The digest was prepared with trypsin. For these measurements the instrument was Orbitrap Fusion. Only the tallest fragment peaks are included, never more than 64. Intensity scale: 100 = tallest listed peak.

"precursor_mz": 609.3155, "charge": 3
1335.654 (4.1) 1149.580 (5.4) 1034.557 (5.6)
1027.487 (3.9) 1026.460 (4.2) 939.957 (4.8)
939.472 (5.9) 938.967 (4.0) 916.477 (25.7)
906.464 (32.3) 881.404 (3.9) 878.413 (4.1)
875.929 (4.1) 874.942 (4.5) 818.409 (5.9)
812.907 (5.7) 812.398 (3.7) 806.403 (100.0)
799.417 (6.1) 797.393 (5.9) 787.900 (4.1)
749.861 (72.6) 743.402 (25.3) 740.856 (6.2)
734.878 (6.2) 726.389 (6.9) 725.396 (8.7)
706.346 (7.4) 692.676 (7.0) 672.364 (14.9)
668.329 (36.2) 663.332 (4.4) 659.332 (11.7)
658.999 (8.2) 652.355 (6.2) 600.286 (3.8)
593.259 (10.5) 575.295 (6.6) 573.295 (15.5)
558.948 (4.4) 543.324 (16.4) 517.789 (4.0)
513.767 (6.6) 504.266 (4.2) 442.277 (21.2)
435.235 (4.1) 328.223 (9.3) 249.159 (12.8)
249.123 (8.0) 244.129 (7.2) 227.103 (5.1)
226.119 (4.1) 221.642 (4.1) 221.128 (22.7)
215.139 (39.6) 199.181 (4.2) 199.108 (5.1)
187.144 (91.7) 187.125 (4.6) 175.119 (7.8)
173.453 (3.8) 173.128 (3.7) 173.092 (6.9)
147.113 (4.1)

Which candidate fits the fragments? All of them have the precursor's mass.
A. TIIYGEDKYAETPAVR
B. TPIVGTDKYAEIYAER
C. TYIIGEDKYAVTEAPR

Choice A (TIIYGEDKYAETPAVR). Matched b and y ions stand at 17 for A, 3 for B and 11 for C.

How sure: 99%
Peak identities:
y(1)	175.12
y(4)	442.28
y(4)++	221.64
y(5)	543.32
y(6)	672.36
y(7)	743.40
y(8)	906.46
y(9)	1034.56
y(9)++	517.79
y(10)	1149.58
y(10)++	575.30
y(12)	1335.65
y(12)++	668.33
y(13)++	749.86
y(14)++	806.40
b(2)	215.14
b(3)	328.22
y(7)-H2O	725.40
y(13)-H2O++	740.86
y(14)-H2O++	797.39
b(6)-H2O	659.33
a(2)	187.14
internal-TP	199.11
internal-DK	244.13